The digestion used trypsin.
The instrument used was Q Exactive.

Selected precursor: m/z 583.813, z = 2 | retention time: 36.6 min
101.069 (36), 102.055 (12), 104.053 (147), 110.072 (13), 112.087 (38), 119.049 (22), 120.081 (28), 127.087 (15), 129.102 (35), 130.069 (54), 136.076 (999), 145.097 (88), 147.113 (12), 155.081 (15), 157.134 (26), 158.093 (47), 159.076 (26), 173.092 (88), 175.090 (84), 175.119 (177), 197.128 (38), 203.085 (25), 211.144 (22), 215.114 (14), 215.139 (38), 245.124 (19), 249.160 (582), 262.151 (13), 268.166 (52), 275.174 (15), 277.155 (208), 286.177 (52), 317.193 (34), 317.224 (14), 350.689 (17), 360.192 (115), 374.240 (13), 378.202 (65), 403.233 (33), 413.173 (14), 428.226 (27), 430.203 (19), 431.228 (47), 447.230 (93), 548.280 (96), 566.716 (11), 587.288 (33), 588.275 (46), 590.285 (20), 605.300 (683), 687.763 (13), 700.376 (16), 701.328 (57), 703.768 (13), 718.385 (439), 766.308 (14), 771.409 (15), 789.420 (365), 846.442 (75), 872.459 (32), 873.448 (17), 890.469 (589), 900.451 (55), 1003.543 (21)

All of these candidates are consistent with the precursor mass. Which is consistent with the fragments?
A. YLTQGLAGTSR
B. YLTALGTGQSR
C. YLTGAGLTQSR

B
Ion matches (b and y): 7 for A, 10 for B and 7 for C.

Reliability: very high, 99%
What each peak is:
- y1, 175.119
- y2, 262.151
- y4, 447.230
- y5, 548.280
- y6, 605.300
- y7, 718.385
- y8, 789.420
- y9, 890.469
- b2, 277.155
- b3, 378.202
- y1-NH3, 158.093
- y2-NH3, 245.124
- y4-NH3, 430.203
- y6-H2O, 587.288
- y6-NH3, 588.275
- y7-H2O, 700.376
- y7-H2O++, 350.689
- y8-H2O, 771.409
- y9-H2O, 872.459
- y9-NH3, 873.448
- b3-H2O, 360.192
- b4-H2O, 431.228
- a2, 249.160
- internal TA-CO, 145.097
- internal TA-H2O, 155.081
- internal GT, 159.076
- internal TA, 173.092
- internal LT-H2O, 197.128
- internal LT, 215.139
- internal LTA-H2O, 268.166
- internal LTA, 286.177
- imm(Q), 101.069
- imm(R-NH3), 112.087
- imm(Y), 136.076